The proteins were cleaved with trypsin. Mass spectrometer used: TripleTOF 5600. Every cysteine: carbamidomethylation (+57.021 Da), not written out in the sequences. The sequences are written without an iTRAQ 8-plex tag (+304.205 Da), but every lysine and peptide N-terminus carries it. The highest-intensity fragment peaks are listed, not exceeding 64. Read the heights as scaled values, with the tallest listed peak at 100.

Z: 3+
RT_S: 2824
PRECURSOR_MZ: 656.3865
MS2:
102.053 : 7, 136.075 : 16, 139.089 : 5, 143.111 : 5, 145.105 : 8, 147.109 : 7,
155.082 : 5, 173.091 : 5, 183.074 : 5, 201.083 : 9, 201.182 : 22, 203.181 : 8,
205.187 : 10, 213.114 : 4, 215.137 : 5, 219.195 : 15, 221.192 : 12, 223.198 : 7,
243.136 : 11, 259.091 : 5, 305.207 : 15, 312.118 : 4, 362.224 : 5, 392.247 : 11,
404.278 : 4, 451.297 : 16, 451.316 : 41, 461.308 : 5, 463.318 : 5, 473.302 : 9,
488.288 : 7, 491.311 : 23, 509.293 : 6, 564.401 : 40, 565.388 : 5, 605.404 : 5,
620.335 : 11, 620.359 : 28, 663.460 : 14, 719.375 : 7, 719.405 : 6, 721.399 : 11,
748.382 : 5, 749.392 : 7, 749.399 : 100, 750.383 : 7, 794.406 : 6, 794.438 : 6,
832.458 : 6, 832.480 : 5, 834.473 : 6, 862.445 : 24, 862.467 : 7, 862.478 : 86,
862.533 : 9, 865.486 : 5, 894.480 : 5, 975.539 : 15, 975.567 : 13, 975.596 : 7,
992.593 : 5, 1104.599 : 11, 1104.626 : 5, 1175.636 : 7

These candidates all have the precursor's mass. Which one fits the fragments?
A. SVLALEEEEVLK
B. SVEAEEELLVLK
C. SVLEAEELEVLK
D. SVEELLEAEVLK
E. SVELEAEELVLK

SVEELLEAEVLK (D). Number of matched b and y ions: 6 for A, 6 for B, 6 for C, 12 for D and 7 for E.

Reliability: confident
Assigned peaks:
* 451.32 = y1
* 564.40 = y2
* 663.46 = y3
* 992.59 = y6
* 392.25 = b1
* 491.31 = b2
* 620.36 = b3
* 749.40 = b4
* 862.48 = b5
* 975.57 = b6
* 1104.60 = b7
* 1175.64 = b8
* 488.29 = y6-NH3 2+
* 473.30 = b2-H2O
* 463.32 = a2
* 721.40 = a4
* 215.14 = int(EL-CO)
* 243.14 = int(EL)
* 259.09 = int(EE)
* 102.05 = immonium E